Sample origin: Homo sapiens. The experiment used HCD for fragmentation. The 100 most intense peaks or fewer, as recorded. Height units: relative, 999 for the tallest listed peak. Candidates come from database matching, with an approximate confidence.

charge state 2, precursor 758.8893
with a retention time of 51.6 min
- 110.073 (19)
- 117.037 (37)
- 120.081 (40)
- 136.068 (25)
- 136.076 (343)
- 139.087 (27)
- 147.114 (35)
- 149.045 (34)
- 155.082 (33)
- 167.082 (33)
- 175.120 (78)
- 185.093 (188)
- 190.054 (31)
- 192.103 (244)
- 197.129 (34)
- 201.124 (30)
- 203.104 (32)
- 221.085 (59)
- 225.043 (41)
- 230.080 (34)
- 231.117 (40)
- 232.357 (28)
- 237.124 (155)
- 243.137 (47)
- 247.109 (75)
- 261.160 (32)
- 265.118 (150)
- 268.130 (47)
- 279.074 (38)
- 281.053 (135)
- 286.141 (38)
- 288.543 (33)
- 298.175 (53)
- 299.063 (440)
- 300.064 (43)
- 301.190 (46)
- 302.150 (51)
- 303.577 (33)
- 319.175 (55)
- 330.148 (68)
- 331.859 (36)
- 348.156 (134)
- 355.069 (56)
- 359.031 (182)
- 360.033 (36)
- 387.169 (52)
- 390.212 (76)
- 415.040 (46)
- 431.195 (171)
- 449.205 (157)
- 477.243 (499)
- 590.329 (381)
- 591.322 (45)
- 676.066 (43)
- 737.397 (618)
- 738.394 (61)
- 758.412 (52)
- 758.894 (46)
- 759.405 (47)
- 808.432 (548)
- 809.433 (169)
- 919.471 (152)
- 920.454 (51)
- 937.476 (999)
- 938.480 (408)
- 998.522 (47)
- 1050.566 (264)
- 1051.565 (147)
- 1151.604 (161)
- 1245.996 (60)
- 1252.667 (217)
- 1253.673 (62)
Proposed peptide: YTTTIEAFISASGR (0.99)
Precursor mass error: +4.7 ppm; Backbone bonds with an ion: 11 of 13; Protein: Bifunctional glutamate/proline--tRNA ligase (EPRS1, P07814)
Matched peaks:
* 175.120 = y1
* 319.175 = y3
* 390.212 = y4
* 477.243 = y5
* 590.329 = y6
* 737.397 = y7
* 808.432 = y8
* 937.476 = y9
* 1050.566 = y10
* 1151.604 = y11
* 1252.667 = y12
* 265.118 = b2
* 302.150 = y3-NH3
* 919.471 = y9-H2O
* 920.454 = y9-NH3
* 247.109 = b2-H2O
* 348.156 = b3-H2O
* 449.205 = b4-H2O
* 237.124 = a2
* 185.093 = int. TT-H2O
* 201.124 = int. IS
* 203.104 = int. TT
* 243.137 = int. IE
* 261.160 = int. FI
* 120.081 = Imm-F
* 136.076 = Imm-Y
* 738.394 = y7 iso1
* 809.433 = y8 iso1
* 938.480 = y9 iso1
* 1051.565 = y10 iso1
* 1253.673 = y12 iso1